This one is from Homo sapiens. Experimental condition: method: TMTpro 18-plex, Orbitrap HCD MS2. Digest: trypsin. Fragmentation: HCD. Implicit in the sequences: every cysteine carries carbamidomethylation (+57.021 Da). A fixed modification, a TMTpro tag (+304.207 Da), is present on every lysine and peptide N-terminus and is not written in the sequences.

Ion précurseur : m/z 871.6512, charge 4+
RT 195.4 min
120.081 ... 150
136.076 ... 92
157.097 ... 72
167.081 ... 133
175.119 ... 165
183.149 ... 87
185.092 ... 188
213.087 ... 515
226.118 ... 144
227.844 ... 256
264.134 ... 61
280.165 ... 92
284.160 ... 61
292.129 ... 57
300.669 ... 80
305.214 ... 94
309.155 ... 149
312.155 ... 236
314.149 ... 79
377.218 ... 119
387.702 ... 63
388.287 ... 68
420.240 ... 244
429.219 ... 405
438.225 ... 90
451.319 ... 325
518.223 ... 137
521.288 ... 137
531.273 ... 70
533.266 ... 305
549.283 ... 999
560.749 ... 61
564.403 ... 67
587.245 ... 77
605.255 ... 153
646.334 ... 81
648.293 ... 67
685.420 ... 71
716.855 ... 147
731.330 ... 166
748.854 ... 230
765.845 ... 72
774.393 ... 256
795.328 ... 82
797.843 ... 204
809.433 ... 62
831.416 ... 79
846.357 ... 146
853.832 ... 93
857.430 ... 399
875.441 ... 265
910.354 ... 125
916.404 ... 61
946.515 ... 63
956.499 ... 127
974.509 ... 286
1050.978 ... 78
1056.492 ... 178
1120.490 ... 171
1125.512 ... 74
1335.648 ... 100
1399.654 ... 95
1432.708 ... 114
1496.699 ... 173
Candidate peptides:
- DEPQTVPDVPSFGESPPLS[Phospho]PIDM[Oxidation]DTQER (0.99)
Mods: phosphorylation on S19 and oxidation on M23; Elemental formula: C140[13C]7H229N34[15N]2O57PS; Precursor error: -0.1 ppm; Protein match: Transcription factor JunD (JUND, P17535); Protein positions: 241-268
Matched peaks: imm F (120.081) | PS-CO internal (157.097) | PS-H2O internal (167.081) | y1+ (175.119) | PS internal (185.092) | PD internal (213.087) | PQ internal (226.118) | VPS internal (284.160) | SFG internal (292.129) | tag ion (305.214) | VPD internal (312.155) | b1+ (420.240) | PSFGE internal (518.223) | a2+ (521.288) | b2-H2O+ (531.273) | y4+ (533.266) | b2+ (549.283) | y9++ (560.749) | PSFGES internal (605.255) | b3+ (646.334) | y5+ (648.293) | y6-CH4SO+ (731.330) | y13-H3PO4++ (748.854) | y13-CH4SO++ (765.845) | b4+ (774.393) | y6+ (795.328) | y13++ (797.843) | y7-CH4SO+ (846.357) | b5-H2O+ (857.430) | b5+ (875.441) | y7+ (910.354) | a6+ (946.515) | b6-H2O+ (956.499) | b6+ (974.509) | y19-H3PO4++ (1050.978) | y9-CH4SO+ (1056.492) | y9+ (1120.490) | y12-H3PO4+ (1399.654) | y13-H3PO4+ (1496.699)